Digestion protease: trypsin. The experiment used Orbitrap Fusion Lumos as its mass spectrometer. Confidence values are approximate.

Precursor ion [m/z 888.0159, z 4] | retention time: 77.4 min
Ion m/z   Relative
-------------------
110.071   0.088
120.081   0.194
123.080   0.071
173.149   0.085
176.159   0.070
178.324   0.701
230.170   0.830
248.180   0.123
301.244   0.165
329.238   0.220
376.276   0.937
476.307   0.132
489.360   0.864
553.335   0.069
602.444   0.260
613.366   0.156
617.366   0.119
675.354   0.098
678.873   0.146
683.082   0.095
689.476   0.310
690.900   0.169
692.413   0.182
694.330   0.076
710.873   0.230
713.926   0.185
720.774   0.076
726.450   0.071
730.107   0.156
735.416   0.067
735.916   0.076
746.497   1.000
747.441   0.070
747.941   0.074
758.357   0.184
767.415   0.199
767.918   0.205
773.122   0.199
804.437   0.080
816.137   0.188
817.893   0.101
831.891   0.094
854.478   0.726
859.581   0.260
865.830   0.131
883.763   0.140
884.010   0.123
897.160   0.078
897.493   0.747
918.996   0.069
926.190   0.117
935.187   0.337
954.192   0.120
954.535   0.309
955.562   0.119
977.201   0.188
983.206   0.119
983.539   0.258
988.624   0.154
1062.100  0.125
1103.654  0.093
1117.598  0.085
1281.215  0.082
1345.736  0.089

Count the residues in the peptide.
Residues: 23.

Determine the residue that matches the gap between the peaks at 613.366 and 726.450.
The step is 113.084; leucine or isoleucine (L/I) has residue mass 113.084 and matches it.

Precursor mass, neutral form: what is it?
Multiplying (m/z − 1.00728) by 4 gives a neutral mass of 3548.034 Da.

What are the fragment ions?
| m/z | ion |
|---|---|
| 110.071 | imm H |
| 120.081 | imm F |
| 230.170 | intact tag |
| 301.244 | a1 |
| 329.238 | b1 |
| 376.276 | y1 |
| 476.307 | b2 |
| 489.360 | y2 |
| 602.444 | y3 |
| 613.366 | b3 |
| 689.476 | y4 |
| 692.413 | b12^3 |
| 713.926 | b8^2 |
| 726.450 | b4 |
| 730.107 | b13^3 |
| 746.497 | y5 |
| 773.122 | b14^3 |
| 816.137 | b15^3 |
| 854.478 | b16^3 |
| 859.581 | y6 |
| 865.830 | y17^3 |
| 883.763 | prec-17^4 |
| 884.010 | prec-17^4 isotope |
| 897.493 | b17^3 |
| 935.187 | b18^3 |
| 954.192 | b19^3 |
| 954.535 | b19^3 isotope |
| 983.206 | b20^3 |
| 983.539 | b20^3 isotope |
| 988.624 | y7 |
| 1062.100 | y15^2 |
| 1103.654 | y8 |
| 1281.215 | b16^2 |
| 1345.736 | b17^2 |

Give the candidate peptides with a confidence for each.
(tmt)-VFHILDK(tmt)DK(tmt)SGFIEEDELGSILK(tmt)
Estimated confidence: firm, 99%
Lower-ranked matches: n/a

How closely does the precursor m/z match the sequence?
The expected m/z is 888.0151, making the error +0.9 ppm.